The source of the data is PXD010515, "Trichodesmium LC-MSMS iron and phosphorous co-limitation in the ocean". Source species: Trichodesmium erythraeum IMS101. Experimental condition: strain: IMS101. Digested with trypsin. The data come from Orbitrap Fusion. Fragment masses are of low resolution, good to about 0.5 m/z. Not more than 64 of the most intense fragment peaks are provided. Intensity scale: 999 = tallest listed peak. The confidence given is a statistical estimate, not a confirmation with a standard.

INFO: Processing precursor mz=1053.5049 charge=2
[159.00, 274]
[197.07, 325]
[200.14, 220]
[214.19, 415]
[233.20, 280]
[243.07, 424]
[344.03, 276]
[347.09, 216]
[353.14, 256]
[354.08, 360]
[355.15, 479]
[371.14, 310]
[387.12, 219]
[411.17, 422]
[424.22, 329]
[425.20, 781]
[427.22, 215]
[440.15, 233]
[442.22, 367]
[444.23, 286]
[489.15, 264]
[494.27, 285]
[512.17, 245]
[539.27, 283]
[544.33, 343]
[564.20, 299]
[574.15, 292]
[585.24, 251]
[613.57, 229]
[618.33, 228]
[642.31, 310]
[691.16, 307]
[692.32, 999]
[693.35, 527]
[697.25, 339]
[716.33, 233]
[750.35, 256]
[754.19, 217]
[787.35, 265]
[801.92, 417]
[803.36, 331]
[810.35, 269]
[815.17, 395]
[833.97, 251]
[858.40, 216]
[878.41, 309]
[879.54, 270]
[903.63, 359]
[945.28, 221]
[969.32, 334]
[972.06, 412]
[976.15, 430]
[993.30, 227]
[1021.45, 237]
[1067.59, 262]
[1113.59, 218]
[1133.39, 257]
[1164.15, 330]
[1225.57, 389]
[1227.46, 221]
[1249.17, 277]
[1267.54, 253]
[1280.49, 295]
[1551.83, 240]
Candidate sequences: {"QIEAIVEDGASDWPTFAEK": "fairly confident, 90%"}
Formula: C94H140N22O33 | Precursor error: -0.0 ppm | Share of listed intensity explained: 30% | Protein: Extracellular ligand-binding receptor (Tery_0130, Q11A49) | Protein positions: 80-98
Marked peaks:
347.09  y3 +AEK
494.27  y4 +F
692.32  y6 +PT
878.41  y7 +W
993.30  y8 +D
1551.83  y14
371.14  b3 +QIE
442.22  b4 +A
1113.59  b11
353.14  b3-18
354.08  b3-17
424.22  b4-18
425.20  b4-17
214.19  a2
159.00  imm W
693.35  y6 isotope